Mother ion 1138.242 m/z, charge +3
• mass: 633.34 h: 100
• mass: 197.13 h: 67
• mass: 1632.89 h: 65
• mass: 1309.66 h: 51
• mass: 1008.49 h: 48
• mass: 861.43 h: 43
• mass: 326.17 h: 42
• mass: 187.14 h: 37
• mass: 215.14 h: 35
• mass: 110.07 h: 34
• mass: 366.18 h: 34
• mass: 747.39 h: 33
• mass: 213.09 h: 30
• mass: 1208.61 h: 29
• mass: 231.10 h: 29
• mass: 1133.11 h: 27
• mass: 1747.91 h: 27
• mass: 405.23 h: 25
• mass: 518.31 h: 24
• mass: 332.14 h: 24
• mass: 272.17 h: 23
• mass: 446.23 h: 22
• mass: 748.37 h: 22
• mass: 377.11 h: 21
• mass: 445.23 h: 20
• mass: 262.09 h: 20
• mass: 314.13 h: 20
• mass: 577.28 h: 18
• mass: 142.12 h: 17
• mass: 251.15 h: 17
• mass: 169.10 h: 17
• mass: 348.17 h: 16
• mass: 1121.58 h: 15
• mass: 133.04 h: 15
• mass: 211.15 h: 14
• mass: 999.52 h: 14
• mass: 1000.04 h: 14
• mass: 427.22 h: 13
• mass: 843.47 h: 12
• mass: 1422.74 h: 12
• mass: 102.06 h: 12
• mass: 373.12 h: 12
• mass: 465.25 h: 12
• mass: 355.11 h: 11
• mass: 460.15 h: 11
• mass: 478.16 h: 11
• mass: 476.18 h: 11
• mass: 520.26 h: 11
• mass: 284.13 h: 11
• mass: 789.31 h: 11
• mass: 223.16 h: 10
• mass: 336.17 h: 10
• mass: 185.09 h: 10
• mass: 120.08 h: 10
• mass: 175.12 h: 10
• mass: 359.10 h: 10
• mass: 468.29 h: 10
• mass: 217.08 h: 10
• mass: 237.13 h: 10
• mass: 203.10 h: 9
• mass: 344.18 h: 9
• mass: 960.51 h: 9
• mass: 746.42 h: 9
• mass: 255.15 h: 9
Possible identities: {"ITETC[Carbamidomethyl]SEVIDPAVHLDPLITSLFNGLMSSPR": "99%"}
Modified residues: carbamidomethylation on C5 | Formula: C149H242N38O49S2 | Calculated monoisotopic mass: 3411.7054 Da | Matched intensity: 87% | Bond coverage: 18 of 30 | Measured neutral mass: 3411.704 Da | Stretches of unproven order: I1-T2, C5-D10, P11-V13, H14-L15, P17-L18, G25-L26
Ion assignments: [(633.34, "PAVHLD internal"), (197.13, "b2-H2O"), (1632.89, "y15"), (1309.66, "y12"), (1008.49, "y9"), (861.43, "y8"), (326.17, "b3-H2O"), (187.14, "a2"), (215.14, "b2"), (110.07, "imm. H"), (366.18, "HLD internal"), (747.39, "y7"), (213.09, "DP internal"), (1208.61, "y11"), (231.10, "TE internal"), (1133.11, "y21 2+"), (1747.91, "y16"), (405.23, "PAVH internal"), (518.31, "PAVHL internal"), (332.14, "TET internal"), (272.17, "y2"), (446.23, "y4"), (377.11, "C[Carbamidomethyl]SE internal"), (445.23, "b4"), (262.09, "TC[Carbamidomethyl] internal"), (314.13, "TET-H2O internal"), (577.28, "y5"), (251.15, "HL internal"), (169.10, "PA internal"), (1121.58, "y10"), (133.04, "imm. C(cam)"), (211.15, "PL internal"), (999.52, "y18 2+"), (427.22, "b4-H2O"), (1422.74, "y13"), (102.06, "imm. E"), (465.25, "VHLD internal"), (478.16, "ETC[Carbamidomethyl]S internal"), (476.18, "C[Carbamidomethyl]SEV internal"), (284.13, "DPA internal"), (223.16, "HL-CO internal"), (185.09, "SP internal"), (120.08, "imm. F"), (175.12, "y1"), (359.10, "C[Carbamidomethyl]SE-H2O internal"), (217.08, "SE internal"), (237.13, "VH internal"), (203.10, "TE-CO internal"), (344.18, "b3"), (255.15, "y2-NH3")]

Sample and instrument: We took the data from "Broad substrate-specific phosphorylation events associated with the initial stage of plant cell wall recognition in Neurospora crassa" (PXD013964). The specimen is from Neurospora crassa. Sample details: strain: FGSC 2489; genotype: wild type; medium: Vogel's salts, pre-grown on 2% sucrose; treatment: D-galacturonic acid + L-rhamnose; dose: 1 mM each; time: 2 minute. Enzyme used for proteolysis: trypsin. Acquisition was done on Q Exactive.